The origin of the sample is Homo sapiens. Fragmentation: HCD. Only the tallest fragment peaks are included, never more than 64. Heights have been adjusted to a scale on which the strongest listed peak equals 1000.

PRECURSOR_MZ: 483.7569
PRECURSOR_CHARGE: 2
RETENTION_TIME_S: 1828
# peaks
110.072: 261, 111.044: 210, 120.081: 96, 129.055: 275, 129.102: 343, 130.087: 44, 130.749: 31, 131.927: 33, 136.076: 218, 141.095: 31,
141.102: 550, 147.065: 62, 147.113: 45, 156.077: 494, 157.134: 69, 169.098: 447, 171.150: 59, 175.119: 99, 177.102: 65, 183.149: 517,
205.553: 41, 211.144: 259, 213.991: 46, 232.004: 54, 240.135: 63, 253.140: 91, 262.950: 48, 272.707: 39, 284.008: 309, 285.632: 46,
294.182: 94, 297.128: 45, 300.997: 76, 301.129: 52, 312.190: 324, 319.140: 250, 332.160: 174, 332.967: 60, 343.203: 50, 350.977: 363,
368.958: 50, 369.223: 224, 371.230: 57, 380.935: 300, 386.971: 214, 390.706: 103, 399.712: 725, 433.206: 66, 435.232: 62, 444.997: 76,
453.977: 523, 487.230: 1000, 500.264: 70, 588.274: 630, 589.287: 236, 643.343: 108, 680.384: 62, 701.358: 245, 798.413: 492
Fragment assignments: 156.08 y(1) +H | 319.14 y(2) +Y | 487.23 y(4) +PA | 588.27 y(5) +T | 701.36 y(6) +L | 798.41 y(7) +P | 399.71 y(7)²⁺ | 435.23 y(8)²⁺ +A | 169.10 b(2) +PA | 301.13 y(2)-H2O | 285.63 y(5)-H2O²⁺ | 390.71 y(7)-H2O²⁺ | 141.10 a(2) | 183.15 internal-PL-CO | 211.14 internal-PL | 294.18 internal-PLT-H2O | 312.19 internal-PLT | 332.16 internal-PAY | 433.21 internal-TPAY | 643.34 internal-PLTPAY | 110.07 H immonium | 136.08 Y immonium
Assignment: PAPLTPAYH
P(correct): 99%
Mods: none | Chemical formula: C46H67N11O12 | Backbone bonds with an ion: 7 of 8 | Source protein: Rho guanine nucleotide exchange factor 7 (ARHGEF7, Q14155) | Neutral mass: 965.499 Da